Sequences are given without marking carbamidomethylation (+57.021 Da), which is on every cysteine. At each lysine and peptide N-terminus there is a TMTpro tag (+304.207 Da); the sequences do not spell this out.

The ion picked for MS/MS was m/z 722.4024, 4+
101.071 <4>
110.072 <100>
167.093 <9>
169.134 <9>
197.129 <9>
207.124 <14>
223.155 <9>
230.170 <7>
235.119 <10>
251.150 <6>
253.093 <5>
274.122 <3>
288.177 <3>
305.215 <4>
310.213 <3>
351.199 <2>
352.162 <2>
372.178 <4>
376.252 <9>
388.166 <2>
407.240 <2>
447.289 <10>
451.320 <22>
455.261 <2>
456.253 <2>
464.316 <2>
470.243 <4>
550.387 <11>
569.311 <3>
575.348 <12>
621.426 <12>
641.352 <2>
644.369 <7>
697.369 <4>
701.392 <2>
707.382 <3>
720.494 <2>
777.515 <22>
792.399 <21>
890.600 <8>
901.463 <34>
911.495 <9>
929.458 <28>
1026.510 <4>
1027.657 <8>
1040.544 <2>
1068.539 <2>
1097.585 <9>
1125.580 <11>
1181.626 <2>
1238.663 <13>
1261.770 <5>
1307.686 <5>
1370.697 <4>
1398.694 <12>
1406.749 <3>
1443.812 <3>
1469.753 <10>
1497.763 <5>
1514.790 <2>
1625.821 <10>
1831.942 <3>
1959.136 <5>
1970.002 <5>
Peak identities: 451.320 y1 +K, 550.387 y2 +V, 621.426 y3 +A, 720.494 y4 +V, 777.515 y5 +G, 890.600 y6 +I, 1027.657 y7 +H, 1261.770 y9 +PH, 376.252 b1 +A, 447.289 b2 +A, 575.348 b3 +Q, 792.399 b5 +CG, 929.458 b6 +H, 1026.510 b7 +P, 1125.580 b8 +V, 1238.663 b9 +L, 1398.694 b10 +C, 1497.763 b11 +V, 1625.821 b12 +Q, 901.463 a6, 1097.585 a8, 1370.697 a10, 169.134 int. PV-28, 197.129 int. PV, 207.124 int. HP-28, 223.155 int. HI-28, 235.119 int. HP, 251.150 int. HI, 274.122 int. LC, 310.213 int. PVL, 372.178 int. PHH, 388.166 int. CVQ, 407.240 int. HIGV, 470.243 int. PVLC, 569.311 int. PVLCV, 641.352 int. PHHIGV, 697.369 int. PVLCVQ, 101.071 immonium Q, 110.072 immonium H, 305.215 cleaved tag
Leading candidate: AAQCGHPVLCVQPHHIGVAVK
Confidence: firm, 99%
Not ruled out: nothing close
Molecular formula: C115[13C]14H210N34[15N]4O32S2
Calculated mass: 2885.5766 Da
Explained intensity: 83%
Species: Homo sapiens

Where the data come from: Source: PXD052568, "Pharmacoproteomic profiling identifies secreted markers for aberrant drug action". Species: Homo sapiens. The sample: strain: HepaRG. The protease here was trypsin.